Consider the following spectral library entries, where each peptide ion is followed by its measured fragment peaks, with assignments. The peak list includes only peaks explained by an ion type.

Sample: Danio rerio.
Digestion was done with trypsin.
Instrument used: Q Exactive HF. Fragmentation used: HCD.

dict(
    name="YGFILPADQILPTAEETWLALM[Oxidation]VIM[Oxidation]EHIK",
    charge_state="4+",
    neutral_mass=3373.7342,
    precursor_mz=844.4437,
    peak_list={110.0723: (281, "imm(H)"), 120.0813: (999, "imm(F)"), 129.1028: (617, "y(1)-H2O"), 136.0759: (655, "imm(Y)"), 147.1132: (498, "y(1)"), 159.0927: (341, "imm(W)"), 221.0936: (217, "b(2)"), 260.1978: (262, "y(2)"), 318.1834: (223, "int GFI"), 368.1593: (423, "b(3)"), 412.1834: (528, "int PADQ"), 453.2516: (255, "a(4)"), 481.2479: (363, "b(4)"), 525.2675: (626, "int PADQI"), 528.2299: (260, "int PTAEE"), 566.3361: (237, "a(5)"), 594.3309: (533, "b(5)"), 638.3527: (470, "int PADQIL"), 786.4178: (333, "y(6)"), 885.4855: (275, "y(7)"), 1005.5060: (777, "b(9)"), 1032.5267: (382, "y(8)"), 1064.0432: (225, "y(18)-NH3++"), 1072.5463: (905, "y(18)++"), 1118.5834: (500, "b(10)"), 1145.6099: (307, "y(9)"), 1216.6569: (513, "y(10)"), 1265.7340: (228, "y(11)-CH4SO"), 1329.7277: (246, "y(11)")}
)
Match confidence: almost certain, 99%

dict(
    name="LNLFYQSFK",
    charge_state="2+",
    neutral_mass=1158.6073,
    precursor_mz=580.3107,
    peak_list={120.0813: (999, "imm(F)"), 129.1027: (819, "y(1)-H2O"), 130.0865: (174, "y(1)-NH3"), 136.0760: (359, "imm(Y)"), 147.1131: (298, "y(1)"), 200.1402: (140, "a(2)"), 211.1085: (136, "b(2)-NH3"), 228.1350: (580, "b(2)"), 294.1826: (100, "y(2)"), 381.2150: (193, "y(3)"), 509.2733: (152, "y(4)"), 672.3358: (413, "y(5)"), 819.4037: (417, "y(6)"), 932.4993: (286, "y(7)"), 1046.5222: (121, "y(8)")}
)
Match confidence: almost certain, 99%

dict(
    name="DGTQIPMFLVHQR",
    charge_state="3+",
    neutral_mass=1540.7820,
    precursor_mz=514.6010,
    peak_list={110.0719: (404, "imm(H)"), 120.0813: (999, "imm(F)"), 145.0613: (131, "a(2)"), 159.0770: (93, "int GT"), 173.0562: (178, "b(2)"), 175.1203: (370, "y(1)"), 201.1062: (289, "int PM-CO"), 212.1034: (143, "int TQ-H2O"), 229.0998: (294, "int PM"), 230.1137: (239, "int TQ"), 233.1658: (104, "int FL-CO"), 256.0928: (246, "b(3)-H2O"), 261.1613: (90, "int FL"), 303.1785: (233, "y(2)"), 376.1708: (171, "int PMF"), 384.1530: (273, "b(4)-H2O"), 400.2351: (108, "y(6)++"), 402.1621: (98, "b(4)"), 440.2380: (559, "y(3)"), 465.7580: (122, "y(7)++"), 489.2549: (105, "int IPMF"), 497.2387: (134, "b(5)-H2O"), 539.3075: (507, "y(4)"), 570.8216: (197, "y(9)++"), 652.3908: (369, "y(5)"), 799.4575: (852, "y(6)"), 930.5043: (316, "y(7)"), 1027.5566: (545, "y(8)")}
)
Match confidence: almost certain, 99%

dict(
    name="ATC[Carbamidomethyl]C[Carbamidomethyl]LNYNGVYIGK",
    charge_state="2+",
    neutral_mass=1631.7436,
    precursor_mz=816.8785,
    peak_list={129.1022: (591, "y(1)-H2O"), 133.0438: (372, "imm(C(cam))"), 136.0763: (249, "imm(Y)"), 145.0972: (196, "a(2)"), 147.1137: (209, "y(1)"), 186.1238: (161, "y(2)-H2O"), 204.1346: (999, "y(2)"), 315.1126: (212, "b(3)-H2O"), 317.2171: (268, "y(3)"), 333.1229: (141, "b(3)"), 480.2823: (517, "y(4)"), 750.4147: (329, "y(7)"), 913.4874: (262, "y(8)"), 1027.5309: (567, "y(9)"), 1140.5916: (269, "y(10)"), 1300.6324: (345, "y(11)")}
)
Match confidence: almost certain, 99%